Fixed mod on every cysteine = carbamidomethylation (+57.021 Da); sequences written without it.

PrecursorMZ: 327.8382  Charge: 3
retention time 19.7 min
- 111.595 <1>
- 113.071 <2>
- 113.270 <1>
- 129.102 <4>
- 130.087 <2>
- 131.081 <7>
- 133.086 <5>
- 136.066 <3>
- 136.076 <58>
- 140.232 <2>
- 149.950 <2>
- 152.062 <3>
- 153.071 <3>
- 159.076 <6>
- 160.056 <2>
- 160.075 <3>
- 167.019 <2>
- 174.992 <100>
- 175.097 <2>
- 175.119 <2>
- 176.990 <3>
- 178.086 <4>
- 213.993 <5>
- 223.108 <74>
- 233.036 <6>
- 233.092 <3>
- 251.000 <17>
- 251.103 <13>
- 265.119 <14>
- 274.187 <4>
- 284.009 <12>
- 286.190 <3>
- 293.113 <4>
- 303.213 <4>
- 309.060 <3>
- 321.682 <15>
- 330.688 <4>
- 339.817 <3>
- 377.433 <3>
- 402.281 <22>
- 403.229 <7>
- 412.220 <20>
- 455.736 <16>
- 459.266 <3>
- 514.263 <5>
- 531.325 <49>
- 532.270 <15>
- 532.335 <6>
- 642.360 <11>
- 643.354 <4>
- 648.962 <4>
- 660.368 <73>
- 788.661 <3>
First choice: ASYEEVRK - almost certain, 99%
Mods: none
Calculated monoisotopic mass: 980.4927 Da
From protein: Translin-associated factor X-interacting protein 1 (TSNAXIP1, Q2TAA8)
Residues whose order the peaks leave open: R7-K8
Peak labels:
* 303.213 = y_2 +RK
* 402.281 = y_3 +V
* 531.325 = y_4 +E
* 660.368 = y_5 +E
* 330.688 = y_5++
* 412.220 = y_6++ +Y
* 455.736 = y_7++ +S
* 159.076 = b_2 +AS
* 129.102 = y_1-H2O
* 130.087 = y_1-NH3
* 286.190 = y_2-NH3
* 642.360 = y_5-H2O
* 321.682 = y_5-H2O++
* 131.081 = a_2
* 223.108 = SY-CO internal
* 233.092 = SY-H2O internal
* 251.103 = SY internal
* 265.119 = YE-CO internal
* 293.113 = YE internal
* 514.263 = EEVR internal
* 136.076 = Y immonium

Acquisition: Sample organism: Homo sapiens. The sample was digested using trypsin. Fragmented using HCD.